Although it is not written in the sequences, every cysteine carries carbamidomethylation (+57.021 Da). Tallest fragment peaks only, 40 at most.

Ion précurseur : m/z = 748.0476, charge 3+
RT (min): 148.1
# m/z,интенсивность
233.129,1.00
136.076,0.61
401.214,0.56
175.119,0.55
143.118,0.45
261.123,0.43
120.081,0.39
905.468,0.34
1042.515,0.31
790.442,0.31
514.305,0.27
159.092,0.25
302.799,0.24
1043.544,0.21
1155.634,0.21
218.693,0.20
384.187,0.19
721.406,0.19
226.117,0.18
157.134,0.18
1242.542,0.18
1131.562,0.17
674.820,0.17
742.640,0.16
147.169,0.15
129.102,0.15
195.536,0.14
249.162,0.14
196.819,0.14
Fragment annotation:
233.13,internal PY-CO
136.08,immonium Y
401.21,y3
175.12,y1
143.12,a2
261.12,internal PY
905.47,y7
1042.52,y8
790.44,y6
514.31,y4
159.09,immonium W
1155.63,y9
384.19,y3-NH3
226.12,internal PQ
Putative peptide: GLPYTSGPQWLHDYILPER
Est. probability: 0.90
Modifications: none
Elemental formula: C105H152N26O29
Monoisotopic mass: 2241.1219 Da
Precursor mass error: -0.4 ppm
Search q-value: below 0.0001
Order taken from the database: G1-W10, Y14-I15, P17-E18

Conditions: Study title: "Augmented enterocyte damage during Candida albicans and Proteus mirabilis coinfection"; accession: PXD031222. The study's record names Candida albicans and Proteus mirabilis HI4320. Sample details: strain: HI4320; medium: KBM cell culture medium; treatment: none (unconditioned medium); time: 5 h. Enzyme used for proteolysis: trypsin. These spectra were measured on Q Exactive HF.